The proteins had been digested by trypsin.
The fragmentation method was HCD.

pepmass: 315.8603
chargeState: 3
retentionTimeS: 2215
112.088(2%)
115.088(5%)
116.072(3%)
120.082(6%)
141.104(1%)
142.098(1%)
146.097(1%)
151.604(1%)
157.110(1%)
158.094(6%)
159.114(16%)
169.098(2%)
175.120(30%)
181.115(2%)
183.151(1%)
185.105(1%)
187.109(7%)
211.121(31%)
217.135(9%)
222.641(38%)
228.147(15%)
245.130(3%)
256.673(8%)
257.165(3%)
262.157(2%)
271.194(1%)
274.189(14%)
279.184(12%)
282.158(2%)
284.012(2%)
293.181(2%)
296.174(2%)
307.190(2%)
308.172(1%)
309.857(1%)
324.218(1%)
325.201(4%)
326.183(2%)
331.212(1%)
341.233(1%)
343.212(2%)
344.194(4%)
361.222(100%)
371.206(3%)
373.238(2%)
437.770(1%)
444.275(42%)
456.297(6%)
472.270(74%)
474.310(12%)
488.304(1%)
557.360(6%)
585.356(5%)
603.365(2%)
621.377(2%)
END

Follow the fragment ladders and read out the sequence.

Taking the precursor at m/z 315.8603 with its charge of 3+, we get a neutral mass of 944.559 Da.

y ladder, starting at 19.018 for water plus a proton, read from the C-terminus:
y1 175.120: +156.102 = R
y2 274.189: +99.069 = V
y3 361.222: +87.033 = S
y4 474.310: +113.088 = L/I
y5 621.377: +147.067 = F
Last y -> MH+ (whole peptide): 324.19 = an open gap

b series read N-terminus first; origin at a proton (1.007):
b2 228.147: +227.140 = a gap (could be A + R, or L/I + N, or Q + V, in either order)
b3 325.201: +97.054 = P
b4 472.270: +147.069 = F
b5 585.356: +113.086 = L/I
From the final b ion to the full peptide (MH+, water subtracted): 342.20 = a gap (could be R + W, in either order)

The steps fix <227.140>PFLSVR, where a mass stands for residues that they leave open. Leu and Ile weigh the same, so both are written L.

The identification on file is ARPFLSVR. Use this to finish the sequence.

AR accounts for the 227.140 gap (calc. 227.138).
The whole peptide comes to 944.556 Da, against 944.559 measured.

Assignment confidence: very strong
Marked peaks: 175.120 = y1, 274.189 = y2, 361.222 = y3, 181.115 = y3²⁺, 474.310 = y4, 621.377 = y5, 437.770 = y7²⁺, 228.147 = b2, 325.201 = b3, 472.270 = b4, 585.356 = b5, 293.181 = b5²⁺, 157.110 = y1-H2O, 158.094 = y1-NH3, 257.165 = y2-NH3, 343.212 = y3-H2O, 344.194 = y3-NH3, 456.297 = y4-H2O, 603.365 = y5-H2O, 211.121 = b2-NH3, 307.190 = b3-H2O, 308.172 = b3-NH3, 444.275 = a4, 557.360 = a5, 309.857 = prec-H2O³⁺, 159.114 = int SV-CO, 169.098 = int SV-H2O, 187.109 = int SV, 217.135 = int PF-CO, 245.130 = int PF, 112.088 = immonium R-NH3, 120.082 = immonium F